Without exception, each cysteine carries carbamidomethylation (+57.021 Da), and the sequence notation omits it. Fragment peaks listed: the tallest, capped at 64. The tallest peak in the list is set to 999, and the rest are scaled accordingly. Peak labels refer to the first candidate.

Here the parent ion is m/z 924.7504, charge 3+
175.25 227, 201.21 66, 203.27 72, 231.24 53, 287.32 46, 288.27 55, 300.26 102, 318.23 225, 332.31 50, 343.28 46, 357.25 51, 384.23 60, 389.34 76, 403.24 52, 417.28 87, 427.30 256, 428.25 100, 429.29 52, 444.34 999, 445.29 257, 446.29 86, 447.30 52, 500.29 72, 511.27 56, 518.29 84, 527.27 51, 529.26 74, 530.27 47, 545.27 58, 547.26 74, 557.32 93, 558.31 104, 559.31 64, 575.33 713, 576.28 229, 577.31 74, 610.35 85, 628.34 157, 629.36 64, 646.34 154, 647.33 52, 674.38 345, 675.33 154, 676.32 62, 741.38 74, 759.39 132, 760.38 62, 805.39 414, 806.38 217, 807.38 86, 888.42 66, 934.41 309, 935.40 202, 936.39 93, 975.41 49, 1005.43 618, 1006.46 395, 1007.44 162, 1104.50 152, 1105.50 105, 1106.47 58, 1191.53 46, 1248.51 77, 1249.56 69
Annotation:
175.25 y1
203.27 b2
318.23 b3
403.24 y7++
417.28 b4
427.30 y4-NH3
428.25 y4-NH3 isotope
444.34 y4
445.29 y4 isotope
500.29 b5-H2O
518.29 b5
547.26 a6
557.32 b6-H2O or y5-H2O
558.31 y5-NH3
575.33 y5 or b6
628.34 b7-H2O
629.36 b7-H2O isotope
646.34 b7
647.33 b7 isotope
674.38 y6
675.33 y6 isotope
741.38 b8-H2O
759.39 b8
760.38 b8 isotope
805.39 y7
806.38 y7 isotope
888.42 b9
934.41 y8
935.40 y8 isotope
1005.43 y9
1006.46 y9 isotope
1104.50 y10
1105.50 y10 isotope
1191.53 y11
1248.51 y12
1249.56 y12 isotope
Top candidate: TTDVTGAIESFTADDGSVAEMVMPGDR, very strong
Molecular formula: C114H182N30O46S2
Theoretical neutral mass: 2771.2266 Da
Precursor mass error: +1.0 ppm
Bonds covered: 16 of 26
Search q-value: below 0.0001
Measured neutral mass: 2771.229 Da
Order not fixed by the main ion series: G6-A7, S10-D15, V22-M23, P24-D26

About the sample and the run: The sample analysed here came from Trichodesmium erythraeum IMS101. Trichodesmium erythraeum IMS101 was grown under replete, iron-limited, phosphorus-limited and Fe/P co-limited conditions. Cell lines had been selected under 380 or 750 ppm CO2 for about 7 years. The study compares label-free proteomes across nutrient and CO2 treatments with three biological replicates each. Experimental condition: strain: IMS101. Peptides were produced with trypsin as the protease. Measured on Orbitrap Fusion. Fragments were measured at unit resolution, so match them within 0.5 m/z.